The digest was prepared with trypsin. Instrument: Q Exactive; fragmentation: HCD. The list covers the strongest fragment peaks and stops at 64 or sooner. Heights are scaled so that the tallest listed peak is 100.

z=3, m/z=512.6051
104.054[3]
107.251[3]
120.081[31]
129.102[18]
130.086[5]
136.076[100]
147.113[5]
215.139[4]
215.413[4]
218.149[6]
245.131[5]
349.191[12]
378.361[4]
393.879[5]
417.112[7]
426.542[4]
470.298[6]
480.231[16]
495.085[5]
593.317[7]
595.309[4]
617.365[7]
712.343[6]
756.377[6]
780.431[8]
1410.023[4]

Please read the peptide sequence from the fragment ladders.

The precursor ion at m/z 512.6051 carries charge 3+, so its neutral mass is 1534.793 Da.

Reading from the C-terminal end, the y series starts at water plus a proton (19.018):
y1 147.113: +128.095 = K
y2 218.149: +71.036 = A
y3 349.191: +131.042 = M
y4 480.231: +131.040 = M
y5 593.317: +113.086 = L/I
y6 756.377: +163.060 = Y
From the end of the y ladder to the whole peptide (MH+): 779.42 = residues not identified by this step

b ions read from the N-terminal end; the starting point is a proton (1.007):
b 470.298: +469.291 = residues not identified by this step
b 617.365: +147.067 = F
b 780.431: +163.066 = Y

That gives {469.291}FYYLMMAK; these steps do not settle the rest. L = Leu or Ile.

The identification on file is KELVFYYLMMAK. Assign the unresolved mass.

Gap 469.291 -> KELV (469.290)
Calculated mass 1534.793 Da; observed 1534.793 Da.

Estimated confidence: 99%
Explained peaks: {"104.05": "immonium M", "120.08": "immonium F", "129.10": "y1-H2O", "130.09": "y1-NH3", "136.08": "immonium Y", "147.11": "y1", "218.15": "y2", "245.13": "internal LM", "349.19": "y3", "470.30": "b4", "480.23": "y4", "593.32": "y5", "617.37": "b5", "756.38": "y6", "780.43": "b6"}